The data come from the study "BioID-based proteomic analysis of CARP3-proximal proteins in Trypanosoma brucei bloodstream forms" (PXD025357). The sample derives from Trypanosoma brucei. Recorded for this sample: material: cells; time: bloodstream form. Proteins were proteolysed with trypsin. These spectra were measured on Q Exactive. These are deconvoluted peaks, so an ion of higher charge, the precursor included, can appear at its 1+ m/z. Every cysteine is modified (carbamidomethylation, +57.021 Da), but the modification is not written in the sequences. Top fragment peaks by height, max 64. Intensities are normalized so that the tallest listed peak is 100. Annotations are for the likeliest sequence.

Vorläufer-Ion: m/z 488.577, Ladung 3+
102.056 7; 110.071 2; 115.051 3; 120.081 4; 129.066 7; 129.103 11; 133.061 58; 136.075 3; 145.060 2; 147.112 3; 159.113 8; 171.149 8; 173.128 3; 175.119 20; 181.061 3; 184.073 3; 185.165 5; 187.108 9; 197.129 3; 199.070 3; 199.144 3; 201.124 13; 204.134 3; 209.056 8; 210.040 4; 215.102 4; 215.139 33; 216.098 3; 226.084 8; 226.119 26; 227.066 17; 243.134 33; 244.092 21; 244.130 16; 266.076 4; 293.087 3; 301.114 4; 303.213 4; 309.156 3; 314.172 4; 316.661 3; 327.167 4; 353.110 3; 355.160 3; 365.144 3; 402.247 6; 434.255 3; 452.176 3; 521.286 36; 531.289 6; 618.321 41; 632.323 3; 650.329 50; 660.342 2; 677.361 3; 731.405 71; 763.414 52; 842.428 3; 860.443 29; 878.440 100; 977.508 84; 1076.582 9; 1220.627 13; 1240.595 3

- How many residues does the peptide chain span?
  It has 13 residues.

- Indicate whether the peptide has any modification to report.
  No, none.

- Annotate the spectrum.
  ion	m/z
imm. E	102.056
internal GS	145.060
internal SV-CO	159.113
internal VV-CO	171.149
y1	175.119
internal SV	187.108
internal VV	199.144
internal VD	215.102
internal IE-CO	215.139
a2	216.098
b2-H2O	226.084
internal GSV-H2O	226.119
b2-NH3	227.066
internal IE	243.134
b2	244.092
internal GSV	244.130
b3	301.114
y2	303.213
internal VVD	314.172
y5-H2O++	316.661
y3	434.255
y4	521.286
y5-H2O	632.323
y5	650.329
y6	763.414
y7	878.440
y8	977.508
y9	1076.582
y11	1220.627

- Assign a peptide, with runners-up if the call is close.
  DQGSVVDIESMKR
Conf.: 99%
Competing matches: n/a

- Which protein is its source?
  Phospholipase B-like (Tb05.1P6.700, Q57ZQ2), residues 454 to 466 (not unique: other genes encoding it, 1).